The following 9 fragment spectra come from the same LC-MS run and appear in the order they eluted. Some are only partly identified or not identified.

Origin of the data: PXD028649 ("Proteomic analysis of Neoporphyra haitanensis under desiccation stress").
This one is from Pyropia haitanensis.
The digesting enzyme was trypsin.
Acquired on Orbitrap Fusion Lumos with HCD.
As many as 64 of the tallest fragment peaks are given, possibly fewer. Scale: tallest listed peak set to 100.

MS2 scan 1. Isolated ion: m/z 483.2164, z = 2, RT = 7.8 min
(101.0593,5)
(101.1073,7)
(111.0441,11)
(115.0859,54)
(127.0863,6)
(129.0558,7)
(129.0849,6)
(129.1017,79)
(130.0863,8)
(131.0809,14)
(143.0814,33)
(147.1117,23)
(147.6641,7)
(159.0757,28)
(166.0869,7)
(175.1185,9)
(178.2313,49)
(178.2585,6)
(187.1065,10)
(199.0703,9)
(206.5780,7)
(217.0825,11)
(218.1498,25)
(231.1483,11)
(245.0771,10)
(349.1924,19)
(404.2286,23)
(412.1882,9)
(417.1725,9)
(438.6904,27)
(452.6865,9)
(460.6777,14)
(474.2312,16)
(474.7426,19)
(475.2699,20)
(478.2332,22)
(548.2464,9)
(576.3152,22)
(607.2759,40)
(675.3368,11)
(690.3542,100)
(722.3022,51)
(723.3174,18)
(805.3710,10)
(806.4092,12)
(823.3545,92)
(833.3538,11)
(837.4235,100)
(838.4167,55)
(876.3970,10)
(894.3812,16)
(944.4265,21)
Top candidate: AATDEEMAK, probability 0.99
Precursor mass error: +1.1 ppm
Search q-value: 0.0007
Neutral mass: 964.418 Da
Ions assigned: 147.1117 is y1+; 218.1498 is y2+; 349.1924 is y3+; 478.2332 is y4+; 607.2759 is y5+; 722.3022 is y6+; 823.3545 is y7+; 894.3812 is y8+; 143.0814 is b2+; 129.1017 is y1-H2O+; 130.0863 is y1-NH3+; 438.6904 is y8-H2O++; 115.0859 is a2+; 101.1073 is immonium K

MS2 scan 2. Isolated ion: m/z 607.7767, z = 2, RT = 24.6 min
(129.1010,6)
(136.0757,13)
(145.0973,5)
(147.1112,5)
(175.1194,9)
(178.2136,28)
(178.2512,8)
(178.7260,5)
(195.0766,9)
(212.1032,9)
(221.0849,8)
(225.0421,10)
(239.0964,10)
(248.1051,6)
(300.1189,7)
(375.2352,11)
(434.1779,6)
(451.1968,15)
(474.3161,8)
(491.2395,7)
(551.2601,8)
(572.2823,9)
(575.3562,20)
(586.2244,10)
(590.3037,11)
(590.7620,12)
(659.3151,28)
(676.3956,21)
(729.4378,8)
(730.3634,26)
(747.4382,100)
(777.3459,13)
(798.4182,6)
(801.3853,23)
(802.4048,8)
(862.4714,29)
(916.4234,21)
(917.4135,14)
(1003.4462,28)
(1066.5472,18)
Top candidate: NPSDAASYFSR, probability 0.99
Precursor mass error: +2.0 ppm
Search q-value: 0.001
Neutral mass: 1213.539 Da
Ions assigned: 175.1194 is y1+; 572.2823 is y4+; 659.3151 is y5+; 801.3853 is y7+; 916.4234 is y8+; 1003.4462 is y9+; 212.1032 is b2+; 195.0766 is b2-NH3+; 300.1189 is internal-PSD; 136.0757 is immonium Y

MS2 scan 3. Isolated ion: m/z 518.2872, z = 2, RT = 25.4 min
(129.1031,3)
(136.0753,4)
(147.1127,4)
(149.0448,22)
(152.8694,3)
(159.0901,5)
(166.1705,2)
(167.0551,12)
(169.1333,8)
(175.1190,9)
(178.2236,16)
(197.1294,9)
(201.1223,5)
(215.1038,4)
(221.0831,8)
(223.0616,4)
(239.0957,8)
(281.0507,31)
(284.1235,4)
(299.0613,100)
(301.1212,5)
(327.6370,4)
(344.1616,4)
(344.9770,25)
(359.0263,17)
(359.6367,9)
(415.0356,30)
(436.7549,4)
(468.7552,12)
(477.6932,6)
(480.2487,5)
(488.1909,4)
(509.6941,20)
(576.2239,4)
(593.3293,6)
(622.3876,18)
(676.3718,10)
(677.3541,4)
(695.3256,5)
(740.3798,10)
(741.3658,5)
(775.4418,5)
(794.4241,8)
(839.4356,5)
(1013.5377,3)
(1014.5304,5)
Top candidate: VPVM[Oxidation]IAAYR, probability 0.90
Precursor mass error: +1.5 ppm
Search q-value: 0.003
Neutral mass: 1034.560 Da
Ions assigned: 175.1190 is y1+; 480.2487 is y4+; 593.3293 is y5+; 740.3798 is y6+; 839.4356 is y7+; 468.7552 is y8++; 197.1294 is b2+; 775.4418 is y7-CH4SO+; 436.7549 is y8-CH4SO++; 169.1333 is a2+; 136.0753 is immonium Y

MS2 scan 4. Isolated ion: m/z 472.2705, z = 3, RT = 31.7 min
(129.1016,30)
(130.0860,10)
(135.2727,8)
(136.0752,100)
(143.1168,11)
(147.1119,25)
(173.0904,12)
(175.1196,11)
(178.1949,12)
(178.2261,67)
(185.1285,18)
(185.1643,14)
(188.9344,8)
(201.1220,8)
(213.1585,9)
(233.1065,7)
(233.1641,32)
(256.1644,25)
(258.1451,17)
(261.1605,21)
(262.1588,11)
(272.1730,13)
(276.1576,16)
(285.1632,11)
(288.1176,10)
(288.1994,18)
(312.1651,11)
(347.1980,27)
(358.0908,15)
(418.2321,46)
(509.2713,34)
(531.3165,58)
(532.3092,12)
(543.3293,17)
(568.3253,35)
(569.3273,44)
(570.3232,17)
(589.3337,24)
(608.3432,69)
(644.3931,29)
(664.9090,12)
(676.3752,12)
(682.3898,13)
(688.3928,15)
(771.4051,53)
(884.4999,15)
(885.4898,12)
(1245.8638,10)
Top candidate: KPAPDVYLLAAEK, probability 0.99
Precursor mass error: +2.0 ppm
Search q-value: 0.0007
Neutral mass: 1413.790 Da
Ions assigned: 147.1119 is y1+; 276.1576 is y2+; 347.1980 is y3+; 418.2321 is y4+; 531.3165 is y5+; 644.3931 is y6+; 509.2713 is b5+; 608.3432 is b6+; 771.4051 is b7+; 884.4999 is b8+; 570.3232 is b11++; 129.1016 is y1-H2O+; 130.0860 is y1-NH3+; 258.1451 is y2-H2O+; 185.1285 is internal-LA; 256.1644 is internal-LAA; 136.0752 is immonium Y

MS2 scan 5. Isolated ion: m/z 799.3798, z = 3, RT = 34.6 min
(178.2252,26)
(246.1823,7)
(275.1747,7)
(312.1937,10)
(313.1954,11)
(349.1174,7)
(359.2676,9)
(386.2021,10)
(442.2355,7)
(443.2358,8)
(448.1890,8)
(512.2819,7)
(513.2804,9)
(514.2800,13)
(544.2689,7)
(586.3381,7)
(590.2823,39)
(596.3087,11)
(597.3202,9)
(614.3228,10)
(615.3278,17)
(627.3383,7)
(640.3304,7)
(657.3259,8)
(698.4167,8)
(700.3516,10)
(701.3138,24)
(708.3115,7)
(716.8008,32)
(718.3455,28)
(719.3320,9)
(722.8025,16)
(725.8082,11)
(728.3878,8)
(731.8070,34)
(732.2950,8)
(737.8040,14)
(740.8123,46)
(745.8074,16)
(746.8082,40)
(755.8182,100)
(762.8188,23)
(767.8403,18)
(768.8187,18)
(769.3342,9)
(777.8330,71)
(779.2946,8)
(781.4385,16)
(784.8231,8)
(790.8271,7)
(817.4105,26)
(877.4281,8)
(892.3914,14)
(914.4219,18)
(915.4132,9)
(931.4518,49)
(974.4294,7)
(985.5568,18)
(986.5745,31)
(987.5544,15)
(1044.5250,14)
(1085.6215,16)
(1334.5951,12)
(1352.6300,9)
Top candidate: AGISNLTGYEDSGSVNIQGEEQK, probability 0.60
Neutral mass: 2395.118 Da
Ions assigned: 275.1747 is y2+; 590.2823 is y5+; 718.3455 is y6+; 1044.5250 is y9+; 443.2358 is b5+; 877.4281 is b9+; 1352.6300 is b14+; 386.2021 is y3-H2O+; 701.3138 is y6-NH3+; 640.3304 is b7-NH3+; 1334.5951 is b14-H2O+

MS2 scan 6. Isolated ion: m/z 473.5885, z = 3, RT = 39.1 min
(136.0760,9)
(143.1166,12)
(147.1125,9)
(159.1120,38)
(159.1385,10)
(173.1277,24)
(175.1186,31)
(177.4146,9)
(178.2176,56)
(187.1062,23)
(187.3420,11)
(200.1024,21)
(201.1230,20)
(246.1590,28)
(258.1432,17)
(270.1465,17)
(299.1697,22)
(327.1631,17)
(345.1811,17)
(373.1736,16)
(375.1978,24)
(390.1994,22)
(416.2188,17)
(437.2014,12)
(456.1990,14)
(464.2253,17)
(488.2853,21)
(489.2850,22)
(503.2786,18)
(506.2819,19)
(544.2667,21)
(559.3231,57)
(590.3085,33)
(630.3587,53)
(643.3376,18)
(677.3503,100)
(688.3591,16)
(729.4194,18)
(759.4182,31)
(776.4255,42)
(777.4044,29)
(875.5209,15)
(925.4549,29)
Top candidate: ASSVAQVVSSLQDK, probability 0.99
Precursor mass error: +1.7 ppm
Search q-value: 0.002
Neutral mass: 1417.744 Da
Ions assigned: 147.1125 is y1+; 390.1994 is y3+; 503.2786 is y4+; 590.3085 is y5+; 677.3503 is y6+; 776.4255 is y7+; 345.1811 is b4+; 416.2188 is b5+; 544.2667 is b6+; 643.3376 is b7+; 373.1736 is y3-NH3+; 327.1631 is b4-H2O+; 258.1432 is internal-SVA; 299.1697 is internal-VAQ

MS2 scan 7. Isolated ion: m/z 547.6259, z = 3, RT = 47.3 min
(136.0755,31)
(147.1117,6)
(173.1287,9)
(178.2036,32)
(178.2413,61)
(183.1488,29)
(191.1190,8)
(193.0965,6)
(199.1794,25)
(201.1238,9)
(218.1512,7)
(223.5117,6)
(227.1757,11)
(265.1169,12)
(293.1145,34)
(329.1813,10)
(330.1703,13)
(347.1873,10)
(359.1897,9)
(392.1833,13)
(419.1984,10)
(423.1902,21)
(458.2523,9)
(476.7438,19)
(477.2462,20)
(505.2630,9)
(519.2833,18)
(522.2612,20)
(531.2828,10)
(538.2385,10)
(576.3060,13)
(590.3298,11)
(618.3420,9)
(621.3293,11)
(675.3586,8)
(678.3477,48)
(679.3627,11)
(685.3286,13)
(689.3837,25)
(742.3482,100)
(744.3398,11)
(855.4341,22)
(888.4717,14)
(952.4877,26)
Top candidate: LLYEVAPIGYVM[Oxidation]EK, probability 0.99
Precursor mass error: +1.7 ppm
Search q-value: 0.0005
Neutral mass: 1639.856 Da
Ions assigned: 147.1117 is y1+; 423.1902 is y3+; 522.2612 is y4+; 685.3286 is y5+; 742.3482 is y6+; 855.4341 is y7+; 952.4877 is y8+; 476.7438 is y8++; 227.1757 is b2+; 519.2833 is b4+; 618.3420 is b5+; 689.3837 is b6+; 621.3293 is y5-CH4SO+; 678.3477 is y6-CH4SO+; 199.1794 is a2+; 265.1169 is internal-YE-CO; 293.1145 is internal-YE; 392.1833 is internal-YEV; 505.2630 is internal-LYEV; 136.0755 is immonium Y; 477.2462 is y8++ M+1

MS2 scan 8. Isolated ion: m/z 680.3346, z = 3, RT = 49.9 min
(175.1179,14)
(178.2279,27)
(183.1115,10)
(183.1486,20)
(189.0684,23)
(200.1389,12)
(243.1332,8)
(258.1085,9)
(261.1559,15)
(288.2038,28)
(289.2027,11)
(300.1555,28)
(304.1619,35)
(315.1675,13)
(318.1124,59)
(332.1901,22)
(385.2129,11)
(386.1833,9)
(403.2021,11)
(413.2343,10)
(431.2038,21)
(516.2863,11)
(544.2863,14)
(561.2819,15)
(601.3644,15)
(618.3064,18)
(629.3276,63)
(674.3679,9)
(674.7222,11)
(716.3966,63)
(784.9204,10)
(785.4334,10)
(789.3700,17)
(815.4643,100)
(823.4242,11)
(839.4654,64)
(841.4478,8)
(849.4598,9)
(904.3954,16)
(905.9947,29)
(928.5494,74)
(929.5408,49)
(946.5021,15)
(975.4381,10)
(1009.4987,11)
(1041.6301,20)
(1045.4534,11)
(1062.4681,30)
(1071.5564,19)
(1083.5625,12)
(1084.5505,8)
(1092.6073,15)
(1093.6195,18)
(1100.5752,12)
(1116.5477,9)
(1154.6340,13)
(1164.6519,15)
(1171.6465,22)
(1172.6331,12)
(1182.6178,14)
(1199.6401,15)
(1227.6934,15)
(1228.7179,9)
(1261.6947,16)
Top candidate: SSTFITQLVSADGNGPAMSR, probability 0.90
Precursor mass error: +1.5 ppm
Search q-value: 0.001
Neutral mass: 2037.982 Da
Ions assigned: 175.1179 is y1+; 561.2819 is y5+; 618.3064 is y6+; 789.3700 is y8+; 904.3954 is y9+; 975.4381 is y10+; 1062.4681 is y11+; 386.1833 is y8-H2O++; 1045.4534 is y11-NH3+; 258.1085 is b3-H2O+

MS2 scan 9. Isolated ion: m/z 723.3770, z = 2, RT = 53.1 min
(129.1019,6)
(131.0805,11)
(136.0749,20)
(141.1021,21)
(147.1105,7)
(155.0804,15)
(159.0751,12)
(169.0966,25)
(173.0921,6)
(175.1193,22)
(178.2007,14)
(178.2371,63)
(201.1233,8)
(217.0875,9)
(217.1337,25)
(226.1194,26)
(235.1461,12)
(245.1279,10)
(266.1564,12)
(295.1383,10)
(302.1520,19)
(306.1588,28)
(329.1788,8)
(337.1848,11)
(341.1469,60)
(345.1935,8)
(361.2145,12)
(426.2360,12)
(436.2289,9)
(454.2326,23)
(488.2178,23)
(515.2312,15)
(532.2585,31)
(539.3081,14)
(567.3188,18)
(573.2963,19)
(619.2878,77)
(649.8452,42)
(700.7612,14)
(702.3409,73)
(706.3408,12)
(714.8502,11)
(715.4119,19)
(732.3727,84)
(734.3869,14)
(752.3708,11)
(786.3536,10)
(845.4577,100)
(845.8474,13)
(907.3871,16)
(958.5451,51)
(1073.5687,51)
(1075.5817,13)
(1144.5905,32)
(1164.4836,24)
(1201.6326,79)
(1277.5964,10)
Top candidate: FPGADILLSPEMR, probability 0.99
Precursor mass error: +0.7 ppm
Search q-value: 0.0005
Neutral mass: 1444.739 Da
Ions assigned: 175.1193 is y1+; 306.1588 is y2+; 532.2585 is y4+; 619.2878 is y5+; 732.3727 is y6+; 845.4577 is y7+; 958.5451 is y8+; 1073.5687 is y9+; 1144.5905 is y10+; 1201.6326 is y11+; 649.8452 is y12++; 245.1279 is b2+; 302.1520 is b3+; 488.2178 is b5+; 515.2312 is y4-NH3+; 217.1337 is a2+; 714.8502 is precursor-NH3++; 155.0804 is internal-PG; 201.1233 is internal-LS; 226.1194 is internal-PGA; 341.1469 is internal-PGAD; 454.2326 is internal-PGADI; 567.3188 is internal-PGADIL